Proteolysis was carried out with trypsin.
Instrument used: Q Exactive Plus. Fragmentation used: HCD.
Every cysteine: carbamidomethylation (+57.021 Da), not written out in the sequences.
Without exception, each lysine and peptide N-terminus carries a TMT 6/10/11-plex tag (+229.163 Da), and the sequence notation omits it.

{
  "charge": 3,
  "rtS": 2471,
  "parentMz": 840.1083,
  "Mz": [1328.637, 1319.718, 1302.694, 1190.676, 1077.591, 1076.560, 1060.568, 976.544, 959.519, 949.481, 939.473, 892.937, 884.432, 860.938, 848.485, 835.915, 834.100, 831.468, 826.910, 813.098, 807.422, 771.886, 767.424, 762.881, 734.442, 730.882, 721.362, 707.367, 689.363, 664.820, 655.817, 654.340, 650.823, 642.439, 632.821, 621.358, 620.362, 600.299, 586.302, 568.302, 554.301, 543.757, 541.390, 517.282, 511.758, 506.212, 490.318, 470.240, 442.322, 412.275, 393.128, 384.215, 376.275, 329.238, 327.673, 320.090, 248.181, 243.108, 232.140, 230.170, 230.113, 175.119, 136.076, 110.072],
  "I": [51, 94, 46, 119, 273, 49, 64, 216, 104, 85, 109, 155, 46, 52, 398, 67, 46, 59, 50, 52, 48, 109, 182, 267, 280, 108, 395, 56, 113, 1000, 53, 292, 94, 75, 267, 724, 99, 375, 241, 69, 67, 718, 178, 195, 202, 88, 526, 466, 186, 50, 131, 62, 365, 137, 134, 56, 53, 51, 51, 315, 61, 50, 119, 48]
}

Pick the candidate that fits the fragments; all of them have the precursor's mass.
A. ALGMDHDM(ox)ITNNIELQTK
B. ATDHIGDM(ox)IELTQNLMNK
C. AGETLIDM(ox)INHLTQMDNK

The answer is B, ATDHIGDM(ox)IELTQNLMNK.

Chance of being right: 0.99
Peaks accounted for: 376.275 y1, 490.318 y2, 621.358 y3, 734.442 y4, 848.485 y5, 976.544 y6, 1077.591 y7, 1190.676 y8, 1319.718 y9, 517.282 b3, 654.340 b4, 327.673 b4(2+), 767.424 b5, 384.215 b5(2+), 939.473 b7, 470.240 b7(2+), 543.757 b8(2+), 600.299 b9(2+), 1328.637 b10, 664.820 b10(2+), 721.362 b11(2+), 771.886 b12(2+), 835.915 b13(2+), 892.937 b14(2+), 949.481 b15(2+), 959.519 y6-NH3, 1060.568 y7-NH3, 1302.694 y9-NH3, 655.817 b10-H2O(2+), 762.881 b12-H2O(2+), 826.910 b13-H2O(2+), 884.432 b14-NH3(2+), 834.100 precursor-H2O(3+), 230.113 int(TQ), 243.108 int(QN), 320.090 int(GDM(ox)), 110.072 imm H, 230.170 whole tag